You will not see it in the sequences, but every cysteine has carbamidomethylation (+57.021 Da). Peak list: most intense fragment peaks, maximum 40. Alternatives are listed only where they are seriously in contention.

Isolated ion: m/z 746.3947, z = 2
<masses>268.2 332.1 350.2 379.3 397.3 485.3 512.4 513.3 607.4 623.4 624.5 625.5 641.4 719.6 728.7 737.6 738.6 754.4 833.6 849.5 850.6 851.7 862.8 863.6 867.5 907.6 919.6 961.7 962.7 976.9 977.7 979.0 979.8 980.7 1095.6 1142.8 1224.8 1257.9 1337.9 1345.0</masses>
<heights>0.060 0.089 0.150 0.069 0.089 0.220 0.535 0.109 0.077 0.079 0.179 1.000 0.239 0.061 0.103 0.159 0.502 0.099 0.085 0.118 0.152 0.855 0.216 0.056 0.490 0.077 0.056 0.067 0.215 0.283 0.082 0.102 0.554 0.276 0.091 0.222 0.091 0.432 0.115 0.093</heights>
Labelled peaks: 268.2 [y2], 332.1 [b3-18], 350.2 [b3], 379.3 [y3-18], 397.3 [y3], 485.3 [a4], 512.4 [y4], 513.3 [b4], 607.4 [y5-18], 623.4 [b5-18], 624.5 [b5-17], 625.5 [y5], 641.4 [b5], 737.6 [prec-18^2], 738.6 [y6], 754.4 [b6], 833.6 [y7-18], 849.5 [b7-18], 850.6 [b7-17], 851.7 [y7], 867.5 [b7], 961.7 [y8-18], 962.7 [y8-17 or b8-18], 979.8 [y8], 980.7 [b8], 1095.6 [b9], 1142.8 [y9], 1224.8 [b10], 1257.9 [y10], 1337.9 [b11], 1345.0 [y11]
Possible identities:
#1 FSDYQLILDELK(+8) (almost certain, 99%)
Calculated mass: 1490.7748 Da
Bond coverage: 11 of 11
From protein: Uncharacterized protein (NWMN_0534, A0A0H3KB62)
Protein positions: 4-15
Taxon: Staphylococcus aureus
Measured neutral mass: 1490.775 Da
Stretches of unproven order: none

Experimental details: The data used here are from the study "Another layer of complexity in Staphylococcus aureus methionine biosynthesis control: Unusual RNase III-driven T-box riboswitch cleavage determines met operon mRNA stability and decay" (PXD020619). Species: Staphylococcus aureus subsp. aureus str. Newman. Protease for the digest: trypsin. Fragment masses are of low resolution, good to about 0.5 m/z.